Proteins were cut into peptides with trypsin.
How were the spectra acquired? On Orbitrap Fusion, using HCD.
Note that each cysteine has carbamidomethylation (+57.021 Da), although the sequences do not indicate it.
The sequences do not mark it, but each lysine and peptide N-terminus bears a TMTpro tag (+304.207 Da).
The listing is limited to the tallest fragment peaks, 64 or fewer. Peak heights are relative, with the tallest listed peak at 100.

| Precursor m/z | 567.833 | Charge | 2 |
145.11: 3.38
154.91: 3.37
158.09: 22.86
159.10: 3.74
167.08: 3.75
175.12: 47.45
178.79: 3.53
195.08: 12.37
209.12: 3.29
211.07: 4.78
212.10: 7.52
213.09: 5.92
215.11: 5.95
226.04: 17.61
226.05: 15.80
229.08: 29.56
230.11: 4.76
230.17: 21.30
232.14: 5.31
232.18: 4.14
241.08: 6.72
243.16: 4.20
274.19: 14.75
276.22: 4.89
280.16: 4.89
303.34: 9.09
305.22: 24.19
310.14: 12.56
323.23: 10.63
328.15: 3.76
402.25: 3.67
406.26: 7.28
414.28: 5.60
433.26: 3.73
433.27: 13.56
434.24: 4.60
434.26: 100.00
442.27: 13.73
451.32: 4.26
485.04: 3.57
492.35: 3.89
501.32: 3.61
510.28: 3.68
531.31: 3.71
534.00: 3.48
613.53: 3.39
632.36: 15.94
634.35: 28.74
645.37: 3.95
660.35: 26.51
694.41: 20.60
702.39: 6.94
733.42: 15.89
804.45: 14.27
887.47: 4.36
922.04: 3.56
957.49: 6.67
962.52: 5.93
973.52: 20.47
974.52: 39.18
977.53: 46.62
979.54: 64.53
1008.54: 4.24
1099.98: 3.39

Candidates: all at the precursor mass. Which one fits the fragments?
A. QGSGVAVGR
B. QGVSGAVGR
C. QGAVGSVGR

A
Matched ions (b and y): 10 for A, 8 for B and 6 for C.

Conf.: confident, 99%
Interpreted peaks:
175.12 → y1
232.14 → y2
402.25 → y4
501.32 → y5
645.37 → y7
702.39 → y8
433.27 → b1
634.35 → b4
733.42 → b5
804.45 → b6
158.09 → y1-17
215.11 → y2-17
305.22 → intact tag